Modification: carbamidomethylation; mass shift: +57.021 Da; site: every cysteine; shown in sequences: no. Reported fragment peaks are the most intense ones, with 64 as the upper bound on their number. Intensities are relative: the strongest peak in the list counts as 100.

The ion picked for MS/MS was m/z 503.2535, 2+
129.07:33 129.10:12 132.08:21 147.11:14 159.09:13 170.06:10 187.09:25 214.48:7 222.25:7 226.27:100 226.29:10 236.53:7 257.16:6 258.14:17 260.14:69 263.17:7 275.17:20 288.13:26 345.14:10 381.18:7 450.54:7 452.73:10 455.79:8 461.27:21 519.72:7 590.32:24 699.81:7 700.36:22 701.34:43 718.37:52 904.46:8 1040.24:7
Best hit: TWQESVQK, 99%
PTMs: none
Elemental formula: C44H68N12O15
Precursor mass error: -0.3 ppm
Matched intensity: 58%
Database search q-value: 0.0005
Observed mass: 1004.492 Da
Order not fixed by the main ion series: S5-V6
Assignments: y1-H2O = 129.10; y1 = 147.11; Imm-W = 159.09; y2-H2O = 257.16; y2-NH3 = 258.14; a2 = 260.14; y2 = 275.17; b2 = 288.13; int QES = 345.14; y7++ = 452.73; y4 = 461.27; y5 = 590.32; y6-H2O = 700.36; y6-NH3 = 701.34; y6 = 718.37; y7 = 904.46

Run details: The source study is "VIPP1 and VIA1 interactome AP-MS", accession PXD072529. Organisms in this study: Synechocystis sp. PCC 6803 and Chlamydomonas reinhardtii. Recorded for this sample: extract: co-immunoprecipitation eluate, in-gel trypsin digest. The protease here was trypsin. Fragmented using HCD.